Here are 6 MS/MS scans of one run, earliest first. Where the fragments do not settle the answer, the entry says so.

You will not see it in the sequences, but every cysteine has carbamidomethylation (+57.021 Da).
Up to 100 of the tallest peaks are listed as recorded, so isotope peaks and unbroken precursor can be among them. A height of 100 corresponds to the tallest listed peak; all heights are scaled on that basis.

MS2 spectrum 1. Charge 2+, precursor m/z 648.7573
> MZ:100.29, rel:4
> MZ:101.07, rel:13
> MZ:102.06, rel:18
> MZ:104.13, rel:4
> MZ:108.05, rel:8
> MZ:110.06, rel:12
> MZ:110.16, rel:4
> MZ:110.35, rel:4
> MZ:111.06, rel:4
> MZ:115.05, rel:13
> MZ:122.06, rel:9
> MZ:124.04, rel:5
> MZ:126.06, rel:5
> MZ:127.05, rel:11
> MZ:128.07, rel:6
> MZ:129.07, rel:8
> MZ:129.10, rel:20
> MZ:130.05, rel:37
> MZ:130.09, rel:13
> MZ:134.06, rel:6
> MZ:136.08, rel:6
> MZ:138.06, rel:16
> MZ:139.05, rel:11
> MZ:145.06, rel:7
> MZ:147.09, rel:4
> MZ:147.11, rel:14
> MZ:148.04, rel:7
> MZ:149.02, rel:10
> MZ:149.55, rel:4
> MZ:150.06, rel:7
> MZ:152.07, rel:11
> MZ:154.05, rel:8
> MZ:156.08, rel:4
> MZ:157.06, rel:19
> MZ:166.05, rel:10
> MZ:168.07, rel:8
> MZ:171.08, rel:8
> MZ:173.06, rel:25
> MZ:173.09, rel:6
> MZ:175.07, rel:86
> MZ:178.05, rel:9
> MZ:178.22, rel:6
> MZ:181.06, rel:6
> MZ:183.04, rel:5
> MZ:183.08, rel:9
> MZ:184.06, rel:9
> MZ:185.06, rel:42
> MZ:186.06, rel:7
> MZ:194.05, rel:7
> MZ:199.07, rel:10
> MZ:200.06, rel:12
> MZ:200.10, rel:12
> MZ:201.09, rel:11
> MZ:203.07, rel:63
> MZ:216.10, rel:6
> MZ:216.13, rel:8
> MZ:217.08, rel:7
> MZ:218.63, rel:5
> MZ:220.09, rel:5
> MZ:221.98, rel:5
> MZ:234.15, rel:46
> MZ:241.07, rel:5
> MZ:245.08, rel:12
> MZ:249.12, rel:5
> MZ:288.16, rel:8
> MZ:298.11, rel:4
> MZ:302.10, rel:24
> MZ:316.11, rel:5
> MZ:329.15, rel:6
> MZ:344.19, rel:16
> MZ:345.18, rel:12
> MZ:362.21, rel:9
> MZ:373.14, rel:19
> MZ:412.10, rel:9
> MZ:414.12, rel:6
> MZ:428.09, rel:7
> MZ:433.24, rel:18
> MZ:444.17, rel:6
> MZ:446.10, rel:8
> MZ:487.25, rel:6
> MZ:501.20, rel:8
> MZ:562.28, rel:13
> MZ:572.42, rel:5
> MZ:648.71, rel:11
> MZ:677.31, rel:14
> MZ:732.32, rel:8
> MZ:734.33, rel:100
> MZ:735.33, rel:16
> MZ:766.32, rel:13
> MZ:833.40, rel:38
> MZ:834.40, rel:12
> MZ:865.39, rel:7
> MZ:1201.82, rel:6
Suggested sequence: unassigned

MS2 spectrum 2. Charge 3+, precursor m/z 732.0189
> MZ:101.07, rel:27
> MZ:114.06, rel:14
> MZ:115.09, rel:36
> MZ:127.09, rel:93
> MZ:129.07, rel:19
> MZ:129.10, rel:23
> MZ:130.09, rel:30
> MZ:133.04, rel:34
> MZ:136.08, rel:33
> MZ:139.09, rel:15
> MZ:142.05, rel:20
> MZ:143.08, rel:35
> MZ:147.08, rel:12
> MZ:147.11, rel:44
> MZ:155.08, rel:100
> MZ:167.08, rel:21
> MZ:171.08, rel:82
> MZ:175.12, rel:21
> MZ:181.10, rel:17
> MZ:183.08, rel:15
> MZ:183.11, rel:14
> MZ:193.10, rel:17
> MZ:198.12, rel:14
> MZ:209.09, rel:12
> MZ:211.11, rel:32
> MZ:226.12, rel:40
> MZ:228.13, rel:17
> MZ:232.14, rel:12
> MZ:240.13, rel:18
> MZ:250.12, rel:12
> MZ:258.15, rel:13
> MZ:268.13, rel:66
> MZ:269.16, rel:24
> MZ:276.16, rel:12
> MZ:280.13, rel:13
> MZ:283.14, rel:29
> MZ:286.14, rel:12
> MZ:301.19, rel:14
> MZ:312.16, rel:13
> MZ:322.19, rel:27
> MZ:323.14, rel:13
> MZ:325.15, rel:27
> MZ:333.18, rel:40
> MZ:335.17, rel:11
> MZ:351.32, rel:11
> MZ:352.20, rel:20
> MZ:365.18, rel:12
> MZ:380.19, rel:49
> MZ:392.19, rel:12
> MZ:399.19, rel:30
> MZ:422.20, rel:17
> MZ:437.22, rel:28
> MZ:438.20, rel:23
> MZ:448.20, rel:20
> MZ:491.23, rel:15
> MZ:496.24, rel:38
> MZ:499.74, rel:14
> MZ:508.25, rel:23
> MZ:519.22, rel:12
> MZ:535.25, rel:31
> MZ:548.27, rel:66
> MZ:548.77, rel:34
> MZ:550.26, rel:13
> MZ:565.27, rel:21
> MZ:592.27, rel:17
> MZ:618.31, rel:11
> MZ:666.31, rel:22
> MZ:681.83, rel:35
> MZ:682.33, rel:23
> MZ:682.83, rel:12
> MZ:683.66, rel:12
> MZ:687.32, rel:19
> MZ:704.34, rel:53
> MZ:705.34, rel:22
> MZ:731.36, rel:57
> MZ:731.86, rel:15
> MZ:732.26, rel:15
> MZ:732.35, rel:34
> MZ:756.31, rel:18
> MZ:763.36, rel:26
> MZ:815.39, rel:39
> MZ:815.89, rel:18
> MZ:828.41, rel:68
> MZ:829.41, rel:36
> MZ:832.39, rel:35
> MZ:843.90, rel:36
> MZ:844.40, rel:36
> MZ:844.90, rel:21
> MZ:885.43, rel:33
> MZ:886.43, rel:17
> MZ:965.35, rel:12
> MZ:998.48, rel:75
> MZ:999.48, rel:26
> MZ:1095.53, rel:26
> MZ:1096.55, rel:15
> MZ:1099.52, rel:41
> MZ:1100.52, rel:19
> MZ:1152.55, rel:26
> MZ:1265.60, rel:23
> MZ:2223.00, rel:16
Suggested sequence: no peptide assigned

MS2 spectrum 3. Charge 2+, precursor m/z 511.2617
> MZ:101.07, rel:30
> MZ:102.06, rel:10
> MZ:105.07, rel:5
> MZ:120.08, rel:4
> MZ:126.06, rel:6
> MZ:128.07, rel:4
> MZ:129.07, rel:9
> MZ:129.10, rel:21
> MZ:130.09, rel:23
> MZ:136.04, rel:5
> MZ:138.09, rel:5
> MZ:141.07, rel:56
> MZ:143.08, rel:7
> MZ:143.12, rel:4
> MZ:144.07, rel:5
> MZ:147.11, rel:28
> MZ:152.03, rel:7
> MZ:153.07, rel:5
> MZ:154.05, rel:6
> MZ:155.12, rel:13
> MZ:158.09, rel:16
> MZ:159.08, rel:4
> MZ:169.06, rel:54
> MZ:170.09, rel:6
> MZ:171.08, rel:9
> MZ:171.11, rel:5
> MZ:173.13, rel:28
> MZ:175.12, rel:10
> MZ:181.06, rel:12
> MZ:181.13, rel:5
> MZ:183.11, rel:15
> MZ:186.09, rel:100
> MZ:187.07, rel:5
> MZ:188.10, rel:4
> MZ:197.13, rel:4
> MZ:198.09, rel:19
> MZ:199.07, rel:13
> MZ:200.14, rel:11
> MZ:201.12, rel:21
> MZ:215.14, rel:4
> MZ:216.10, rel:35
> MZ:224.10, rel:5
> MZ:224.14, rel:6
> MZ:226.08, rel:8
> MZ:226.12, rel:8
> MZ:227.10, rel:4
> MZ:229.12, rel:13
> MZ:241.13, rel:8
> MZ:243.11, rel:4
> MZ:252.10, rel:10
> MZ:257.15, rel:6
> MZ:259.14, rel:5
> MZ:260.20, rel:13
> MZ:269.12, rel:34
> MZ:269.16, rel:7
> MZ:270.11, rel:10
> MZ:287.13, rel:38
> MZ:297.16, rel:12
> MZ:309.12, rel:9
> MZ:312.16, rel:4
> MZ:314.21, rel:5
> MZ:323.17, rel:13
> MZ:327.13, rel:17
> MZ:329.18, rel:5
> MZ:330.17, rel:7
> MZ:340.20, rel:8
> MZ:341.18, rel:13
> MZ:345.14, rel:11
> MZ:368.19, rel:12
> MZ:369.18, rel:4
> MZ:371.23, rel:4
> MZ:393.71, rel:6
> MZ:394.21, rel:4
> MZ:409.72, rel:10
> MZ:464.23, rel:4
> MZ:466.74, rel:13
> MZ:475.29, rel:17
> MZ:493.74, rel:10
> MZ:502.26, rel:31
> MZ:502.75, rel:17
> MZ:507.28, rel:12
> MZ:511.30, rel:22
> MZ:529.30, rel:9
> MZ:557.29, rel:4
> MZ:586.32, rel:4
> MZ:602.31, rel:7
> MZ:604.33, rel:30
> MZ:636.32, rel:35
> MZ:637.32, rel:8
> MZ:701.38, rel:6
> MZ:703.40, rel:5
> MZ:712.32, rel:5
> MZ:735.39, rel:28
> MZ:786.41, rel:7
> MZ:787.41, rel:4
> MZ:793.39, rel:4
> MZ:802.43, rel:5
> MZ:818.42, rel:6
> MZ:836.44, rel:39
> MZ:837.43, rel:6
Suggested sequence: NATITETSGK
Confidence in the match: 0.30
Alternatives: -
What each peak is:
102.06 → Imm-E
129.10 → y1-H2O
130.09 → y1-NH3
147.11 → y1
158.09 → a2
169.06 → b2-NH3
186.09 → b2
259.14 → a3
269.12 → b3-H2O
270.11 → b3-NH3
287.13 → b3
409.72 → y8-H2O 2+
502.26 → prec-H2O 2+
735.39 → y7
818.42 → y8-H2O
836.44 → y8
837.43 → y8 13C

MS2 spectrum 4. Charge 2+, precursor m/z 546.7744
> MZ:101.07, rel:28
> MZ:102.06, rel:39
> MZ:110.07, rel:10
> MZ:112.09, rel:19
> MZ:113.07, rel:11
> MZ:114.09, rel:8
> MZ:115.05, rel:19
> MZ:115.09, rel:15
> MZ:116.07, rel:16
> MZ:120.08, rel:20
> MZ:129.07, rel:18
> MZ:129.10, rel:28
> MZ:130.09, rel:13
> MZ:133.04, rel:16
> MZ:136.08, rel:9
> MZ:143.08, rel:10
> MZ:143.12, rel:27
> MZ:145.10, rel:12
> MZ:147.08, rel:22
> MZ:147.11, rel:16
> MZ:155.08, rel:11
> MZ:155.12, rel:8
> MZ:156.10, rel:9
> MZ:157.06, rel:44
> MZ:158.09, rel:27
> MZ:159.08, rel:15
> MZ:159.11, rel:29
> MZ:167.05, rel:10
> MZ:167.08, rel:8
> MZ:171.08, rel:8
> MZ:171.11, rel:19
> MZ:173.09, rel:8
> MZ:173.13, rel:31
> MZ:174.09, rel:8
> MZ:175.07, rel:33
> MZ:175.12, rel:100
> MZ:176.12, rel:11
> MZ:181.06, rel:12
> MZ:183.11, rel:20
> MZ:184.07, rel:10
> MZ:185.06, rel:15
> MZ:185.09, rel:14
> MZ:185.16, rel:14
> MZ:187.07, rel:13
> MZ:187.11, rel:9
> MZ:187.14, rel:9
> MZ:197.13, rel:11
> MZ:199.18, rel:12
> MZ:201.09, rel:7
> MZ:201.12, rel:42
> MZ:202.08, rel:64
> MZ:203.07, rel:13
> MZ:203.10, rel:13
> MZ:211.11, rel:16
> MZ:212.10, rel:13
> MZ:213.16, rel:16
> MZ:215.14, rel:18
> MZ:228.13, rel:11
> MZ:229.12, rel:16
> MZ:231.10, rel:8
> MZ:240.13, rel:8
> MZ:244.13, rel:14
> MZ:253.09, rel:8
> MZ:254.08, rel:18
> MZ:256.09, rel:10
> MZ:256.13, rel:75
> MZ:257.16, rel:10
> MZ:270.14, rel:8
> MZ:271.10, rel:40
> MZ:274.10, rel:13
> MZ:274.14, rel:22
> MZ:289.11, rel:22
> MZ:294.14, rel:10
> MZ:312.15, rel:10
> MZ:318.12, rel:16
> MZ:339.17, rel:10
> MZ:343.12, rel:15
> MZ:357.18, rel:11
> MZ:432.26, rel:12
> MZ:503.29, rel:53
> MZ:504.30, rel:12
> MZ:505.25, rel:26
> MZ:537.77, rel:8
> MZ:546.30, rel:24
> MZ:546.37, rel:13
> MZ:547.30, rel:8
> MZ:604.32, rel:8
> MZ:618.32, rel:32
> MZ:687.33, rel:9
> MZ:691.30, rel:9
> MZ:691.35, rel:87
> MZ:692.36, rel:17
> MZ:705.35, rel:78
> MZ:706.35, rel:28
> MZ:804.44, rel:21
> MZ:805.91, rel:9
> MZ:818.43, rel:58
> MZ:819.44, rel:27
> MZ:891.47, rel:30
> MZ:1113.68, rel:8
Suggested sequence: SNSISVGLCR
Confidence in the match: 0.85
Alternatives: -
What each peak is:
112.09 → Imm-R-NH3
133.04 → Imm-C(cam)
158.09 → y1-NH3
174.09 → a2
175.12 → y1
176.12 → y1 13C
184.07 → b2-H2O
185.06 → b2-NH3
202.08 → b2
244.13 → int(SVG)
271.10 → b3-H2O
289.11 → b3
318.12 → y2-NH3
505.25 → y4
537.77 → prec-H2O 2+
604.32 → y5
691.35 → y6
692.36 → y6 13C
804.44 → y7
891.47 → y8
Apparently also in the isolation window: SSVLSDASAVR (2+), giving b2 175.07, b3 274.14, y4 432.26, y5 503.29, y6 618.32, y7 705.35, y8 818.43

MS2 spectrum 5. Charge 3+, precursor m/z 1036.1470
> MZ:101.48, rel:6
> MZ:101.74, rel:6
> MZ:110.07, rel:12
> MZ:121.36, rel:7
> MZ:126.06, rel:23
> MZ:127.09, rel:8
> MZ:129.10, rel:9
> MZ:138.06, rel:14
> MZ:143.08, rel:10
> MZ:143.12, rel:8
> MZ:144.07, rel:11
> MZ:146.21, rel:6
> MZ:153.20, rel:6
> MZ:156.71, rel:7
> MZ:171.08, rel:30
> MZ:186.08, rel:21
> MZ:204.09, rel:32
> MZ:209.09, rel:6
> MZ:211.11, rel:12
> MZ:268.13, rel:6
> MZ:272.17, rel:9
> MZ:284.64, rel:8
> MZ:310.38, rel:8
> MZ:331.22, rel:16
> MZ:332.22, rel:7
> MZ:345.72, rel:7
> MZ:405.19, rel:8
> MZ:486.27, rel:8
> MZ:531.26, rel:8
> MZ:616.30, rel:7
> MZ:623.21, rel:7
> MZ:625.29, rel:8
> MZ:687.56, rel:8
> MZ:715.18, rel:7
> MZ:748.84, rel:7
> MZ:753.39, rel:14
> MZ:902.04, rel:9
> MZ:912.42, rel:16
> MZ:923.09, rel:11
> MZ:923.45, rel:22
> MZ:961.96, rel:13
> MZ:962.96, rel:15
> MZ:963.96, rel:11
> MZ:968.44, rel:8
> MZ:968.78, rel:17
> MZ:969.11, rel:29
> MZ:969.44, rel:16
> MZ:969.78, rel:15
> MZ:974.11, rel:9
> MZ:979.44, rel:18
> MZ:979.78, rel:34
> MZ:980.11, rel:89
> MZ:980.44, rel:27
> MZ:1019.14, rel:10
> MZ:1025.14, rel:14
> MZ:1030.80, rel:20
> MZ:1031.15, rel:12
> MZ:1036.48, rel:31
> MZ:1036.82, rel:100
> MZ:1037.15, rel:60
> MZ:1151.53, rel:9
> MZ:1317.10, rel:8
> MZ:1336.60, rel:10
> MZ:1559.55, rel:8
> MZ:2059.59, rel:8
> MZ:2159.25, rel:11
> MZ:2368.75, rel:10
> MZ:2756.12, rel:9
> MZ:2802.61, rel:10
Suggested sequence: no confident match

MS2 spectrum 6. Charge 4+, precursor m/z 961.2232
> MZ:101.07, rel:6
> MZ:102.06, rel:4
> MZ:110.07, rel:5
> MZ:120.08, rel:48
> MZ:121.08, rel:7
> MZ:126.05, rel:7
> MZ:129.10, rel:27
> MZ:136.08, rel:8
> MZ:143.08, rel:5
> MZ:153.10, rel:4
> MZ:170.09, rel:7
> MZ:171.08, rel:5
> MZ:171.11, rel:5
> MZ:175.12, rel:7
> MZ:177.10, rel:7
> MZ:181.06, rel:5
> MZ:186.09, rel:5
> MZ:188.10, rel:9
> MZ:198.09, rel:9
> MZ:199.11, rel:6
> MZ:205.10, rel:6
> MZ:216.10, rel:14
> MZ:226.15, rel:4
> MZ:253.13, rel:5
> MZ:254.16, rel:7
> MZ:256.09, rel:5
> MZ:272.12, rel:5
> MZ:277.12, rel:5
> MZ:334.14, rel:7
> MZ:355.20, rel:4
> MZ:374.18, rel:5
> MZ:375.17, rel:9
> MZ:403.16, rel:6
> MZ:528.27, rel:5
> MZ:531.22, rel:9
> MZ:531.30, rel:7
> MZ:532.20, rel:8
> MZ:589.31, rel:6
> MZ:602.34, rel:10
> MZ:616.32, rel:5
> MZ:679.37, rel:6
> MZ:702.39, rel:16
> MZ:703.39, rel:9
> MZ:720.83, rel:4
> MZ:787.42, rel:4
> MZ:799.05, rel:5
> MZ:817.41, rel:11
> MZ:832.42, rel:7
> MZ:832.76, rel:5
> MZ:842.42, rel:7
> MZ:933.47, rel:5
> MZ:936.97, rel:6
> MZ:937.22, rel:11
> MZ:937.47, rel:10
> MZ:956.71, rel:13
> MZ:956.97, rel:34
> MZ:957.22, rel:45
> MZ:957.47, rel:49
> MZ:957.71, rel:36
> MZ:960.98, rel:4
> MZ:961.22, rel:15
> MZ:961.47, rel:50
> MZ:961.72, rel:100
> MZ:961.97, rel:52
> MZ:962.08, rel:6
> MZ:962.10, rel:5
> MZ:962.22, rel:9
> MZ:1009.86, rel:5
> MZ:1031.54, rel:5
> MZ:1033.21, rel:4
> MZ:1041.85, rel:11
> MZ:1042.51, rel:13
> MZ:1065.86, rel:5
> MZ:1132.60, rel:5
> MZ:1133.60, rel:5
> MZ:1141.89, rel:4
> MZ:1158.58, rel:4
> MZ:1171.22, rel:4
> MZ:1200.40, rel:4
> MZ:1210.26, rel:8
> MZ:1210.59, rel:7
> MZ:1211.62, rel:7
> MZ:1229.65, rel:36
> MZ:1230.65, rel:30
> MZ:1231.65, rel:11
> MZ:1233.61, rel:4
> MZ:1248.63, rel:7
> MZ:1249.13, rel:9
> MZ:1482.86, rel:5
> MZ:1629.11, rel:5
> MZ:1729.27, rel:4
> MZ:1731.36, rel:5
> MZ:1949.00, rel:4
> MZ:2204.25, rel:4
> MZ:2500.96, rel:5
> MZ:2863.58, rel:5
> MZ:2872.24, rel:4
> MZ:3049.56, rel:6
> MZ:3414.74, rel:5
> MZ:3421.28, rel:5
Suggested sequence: unidentified

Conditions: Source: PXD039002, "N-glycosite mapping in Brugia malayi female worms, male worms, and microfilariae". Sampled organism(s): Brugia malayi. Sample conditions: material: whole worms; time: adult male; treatment: PNGase F deglycosylation in 18O water; extract: total tryptic peptides (no enrichment). Digestion was done with trypsin. For these measurements the instrument was Q Exactive.